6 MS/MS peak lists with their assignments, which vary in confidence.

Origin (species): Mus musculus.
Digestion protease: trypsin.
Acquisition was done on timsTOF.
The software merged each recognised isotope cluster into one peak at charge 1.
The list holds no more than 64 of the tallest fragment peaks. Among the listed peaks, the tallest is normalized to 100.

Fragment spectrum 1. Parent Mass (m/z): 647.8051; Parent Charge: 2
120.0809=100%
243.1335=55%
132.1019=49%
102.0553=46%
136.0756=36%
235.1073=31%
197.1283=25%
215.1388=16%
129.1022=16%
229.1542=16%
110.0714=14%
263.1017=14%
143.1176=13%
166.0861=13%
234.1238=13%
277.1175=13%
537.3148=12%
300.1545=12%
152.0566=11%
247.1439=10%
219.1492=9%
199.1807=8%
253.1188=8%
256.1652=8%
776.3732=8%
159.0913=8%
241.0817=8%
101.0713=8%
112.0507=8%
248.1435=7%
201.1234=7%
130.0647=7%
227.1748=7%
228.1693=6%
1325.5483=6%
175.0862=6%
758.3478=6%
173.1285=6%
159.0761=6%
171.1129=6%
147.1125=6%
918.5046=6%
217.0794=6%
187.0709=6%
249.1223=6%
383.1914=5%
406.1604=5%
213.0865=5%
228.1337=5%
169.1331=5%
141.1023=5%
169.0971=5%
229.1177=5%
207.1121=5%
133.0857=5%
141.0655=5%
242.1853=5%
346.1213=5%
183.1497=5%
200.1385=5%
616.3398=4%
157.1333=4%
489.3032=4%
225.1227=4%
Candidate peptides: {"IEGLTDEFEEL": 0.35, "none of these": 0.65}
Marked peaks: y1+ at 132.1019; b2+ at 243.1335; b3+ at 300.1545; b7+ at 758.3478; b2-H2O+ at 225.1227; a2+ at 215.1388; int EFE at 406.1604; Imm-E at 102.0553; Imm-F at 120.0809

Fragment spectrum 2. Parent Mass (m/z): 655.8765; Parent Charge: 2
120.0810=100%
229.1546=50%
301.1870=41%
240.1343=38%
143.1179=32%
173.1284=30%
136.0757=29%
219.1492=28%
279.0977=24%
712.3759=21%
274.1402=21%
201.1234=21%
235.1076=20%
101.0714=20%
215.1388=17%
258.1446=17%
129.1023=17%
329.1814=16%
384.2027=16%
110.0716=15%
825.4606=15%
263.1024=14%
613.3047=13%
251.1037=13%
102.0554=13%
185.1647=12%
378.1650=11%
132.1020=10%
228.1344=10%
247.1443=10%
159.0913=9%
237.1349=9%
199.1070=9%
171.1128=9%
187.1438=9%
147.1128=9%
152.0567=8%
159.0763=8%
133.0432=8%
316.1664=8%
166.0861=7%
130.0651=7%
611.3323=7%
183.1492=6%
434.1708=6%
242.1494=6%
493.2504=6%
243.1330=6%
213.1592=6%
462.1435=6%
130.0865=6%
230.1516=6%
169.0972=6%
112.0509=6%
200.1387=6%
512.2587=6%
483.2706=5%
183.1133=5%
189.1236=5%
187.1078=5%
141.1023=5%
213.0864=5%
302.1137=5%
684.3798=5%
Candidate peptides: {"ASVITQVFHVPL": 0.25, "none of these": 0.75}
Marked peaks: y1+ at 132.1020; y2+ at 229.1546; b2+ at 159.0763; b3+ at 258.1446; b3-H2O+ at 240.1343; b9-H2O++ at 483.2706; a3+ at 230.1516; int TQV at 329.1814; int VFH at 384.2027; int QVFH at 512.2587; Imm-Q at 101.0714; Imm-H at 110.0716; Imm-F at 120.0810

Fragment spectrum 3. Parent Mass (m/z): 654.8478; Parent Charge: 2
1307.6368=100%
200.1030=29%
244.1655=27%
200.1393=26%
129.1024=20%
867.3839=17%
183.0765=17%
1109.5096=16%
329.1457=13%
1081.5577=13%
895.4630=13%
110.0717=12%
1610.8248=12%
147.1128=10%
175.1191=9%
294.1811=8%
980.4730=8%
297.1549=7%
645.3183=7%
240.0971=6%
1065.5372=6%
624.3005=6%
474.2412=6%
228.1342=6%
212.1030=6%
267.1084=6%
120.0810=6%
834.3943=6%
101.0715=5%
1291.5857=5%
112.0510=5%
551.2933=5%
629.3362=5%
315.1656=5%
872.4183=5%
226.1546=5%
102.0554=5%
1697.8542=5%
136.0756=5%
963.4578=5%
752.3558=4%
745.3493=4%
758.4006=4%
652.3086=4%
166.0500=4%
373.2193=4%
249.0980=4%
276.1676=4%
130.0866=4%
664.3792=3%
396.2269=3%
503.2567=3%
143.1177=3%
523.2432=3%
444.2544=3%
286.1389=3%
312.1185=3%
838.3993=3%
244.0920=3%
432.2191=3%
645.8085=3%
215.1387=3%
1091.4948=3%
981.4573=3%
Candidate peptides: {"[Carbamidomethyl]-GISVHISNAEPK": 0.70, "none of these": 0.30}
Marked peaks: y1+ at 147.1128; y2+ at 244.1655; y6+ at 645.3183; y7+ at 758.4006; y8+ at 895.4630; y10+ at 1081.5577; b2+ at 228.1342; b3+ at 315.1656; b5+ at 551.2933; b6+ at 664.3792; b10+ at 1065.5372; y1-H2O+ at 129.1024; y1-NH3+ at 130.0866; y2-H2O+ at 226.1546; b3-H2O+ at 297.1549; b4-H2O+ at 396.2269; a2+ at 200.1393; Imm-E at 102.0554; Imm-H at 110.0717

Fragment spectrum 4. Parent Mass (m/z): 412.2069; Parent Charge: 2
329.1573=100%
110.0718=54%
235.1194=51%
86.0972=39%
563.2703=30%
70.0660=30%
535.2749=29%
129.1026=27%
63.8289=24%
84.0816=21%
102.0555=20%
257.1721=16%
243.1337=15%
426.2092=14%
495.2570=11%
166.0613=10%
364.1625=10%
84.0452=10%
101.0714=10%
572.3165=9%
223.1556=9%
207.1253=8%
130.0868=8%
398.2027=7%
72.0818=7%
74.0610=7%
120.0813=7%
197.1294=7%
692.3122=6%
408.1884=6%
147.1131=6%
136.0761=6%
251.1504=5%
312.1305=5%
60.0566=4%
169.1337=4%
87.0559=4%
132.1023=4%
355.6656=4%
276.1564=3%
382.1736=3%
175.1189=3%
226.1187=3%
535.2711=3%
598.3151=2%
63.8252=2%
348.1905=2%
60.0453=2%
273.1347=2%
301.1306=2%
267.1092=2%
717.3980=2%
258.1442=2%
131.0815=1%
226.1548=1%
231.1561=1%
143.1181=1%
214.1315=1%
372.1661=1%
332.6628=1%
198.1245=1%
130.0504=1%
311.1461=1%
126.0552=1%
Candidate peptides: {"RGDPHEL": 0.90}
Modifications: none
Calculated mass: 822.3984 Da
Mass error: +1.0 ppm
Share of listed intensity explained: 65%
Marked peaks: y1+ at 132.1023; y3+ at 398.2027; y4+ at 495.2570; b2+ at 214.1315; b3+ at 329.1573; b4+ at 426.2092; b5+ at 563.2703; b6+ at 692.3122; y2-H2O+ at 243.1337; b3-H2O+ at 311.1461; b3-NH3+ at 312.1305; b5-H2O++ at 273.1347; a5+ at 535.2749; int PH-CO at 207.1253; int PH at 235.1194; int HE at 267.1092; int PHE at 364.1625; Imm-P at 70.0660; Imm-E-H2O at 84.0452; Imm-L/I at 86.0972; Imm-E at 102.0555; Imm-H at 110.0718

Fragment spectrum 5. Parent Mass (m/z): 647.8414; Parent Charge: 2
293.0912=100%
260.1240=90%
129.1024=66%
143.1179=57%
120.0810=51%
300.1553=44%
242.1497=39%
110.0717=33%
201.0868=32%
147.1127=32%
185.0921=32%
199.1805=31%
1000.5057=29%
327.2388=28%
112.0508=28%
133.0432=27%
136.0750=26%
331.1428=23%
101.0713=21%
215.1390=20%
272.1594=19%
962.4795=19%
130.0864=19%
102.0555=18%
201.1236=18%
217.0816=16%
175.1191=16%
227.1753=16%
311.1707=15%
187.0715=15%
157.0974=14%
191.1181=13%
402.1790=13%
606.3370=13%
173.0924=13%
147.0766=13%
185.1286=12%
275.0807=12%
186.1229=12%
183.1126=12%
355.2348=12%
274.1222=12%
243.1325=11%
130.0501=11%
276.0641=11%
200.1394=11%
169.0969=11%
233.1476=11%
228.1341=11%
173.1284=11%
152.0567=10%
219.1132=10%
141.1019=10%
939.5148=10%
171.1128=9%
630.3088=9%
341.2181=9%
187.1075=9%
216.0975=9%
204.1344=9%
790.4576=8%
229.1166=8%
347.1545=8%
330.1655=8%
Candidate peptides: {"QVQHILASASPSG": 0.55, "none of these": 0.45}
Marked peaks: y3+ at 260.1240; y4+ at 347.1545; b2+ at 228.1341; b5+ at 606.3370; b7+ at 790.4576; a1+ at 101.0713; a2+ at 200.1394; Imm-H at 110.0717

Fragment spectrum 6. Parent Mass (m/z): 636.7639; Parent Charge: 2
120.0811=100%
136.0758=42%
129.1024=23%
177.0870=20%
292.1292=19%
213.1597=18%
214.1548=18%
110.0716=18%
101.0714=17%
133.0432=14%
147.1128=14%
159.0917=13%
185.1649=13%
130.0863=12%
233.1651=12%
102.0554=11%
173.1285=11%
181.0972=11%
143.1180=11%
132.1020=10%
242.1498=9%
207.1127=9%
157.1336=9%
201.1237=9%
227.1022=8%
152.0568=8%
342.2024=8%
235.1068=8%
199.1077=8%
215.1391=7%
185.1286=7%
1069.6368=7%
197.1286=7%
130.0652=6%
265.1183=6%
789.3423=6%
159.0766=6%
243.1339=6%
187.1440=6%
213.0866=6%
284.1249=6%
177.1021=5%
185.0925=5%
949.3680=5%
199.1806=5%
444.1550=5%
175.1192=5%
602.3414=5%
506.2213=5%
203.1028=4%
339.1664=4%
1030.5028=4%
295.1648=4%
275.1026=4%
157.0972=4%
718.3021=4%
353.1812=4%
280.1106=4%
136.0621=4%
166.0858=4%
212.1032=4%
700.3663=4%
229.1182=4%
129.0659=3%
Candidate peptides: {"YQVDPDAC[Carbamidomethyl]FSA": 0.90}
Modifications: carbamidomethylation on C8
Calculated mass: 1271.5129 Da
Mass error: +0.3 ppm
Share of listed intensity explained: 39%
Marked peaks: y2+ at 177.0870; b2+ at 292.1292; b4+ at 506.2213; b6+ at 718.3021; b7+ at 789.3423; b8+ at 949.3680; y2-H2O+ at 159.0766; b2-NH3+ at 275.1026; int PDA at 284.1249; int PDAC[Carbamidomethyl] at 444.1550; Imm-Q at 101.0714; Imm-F at 120.0811; Imm-C(cam) at 133.0432; Imm-Y at 136.0758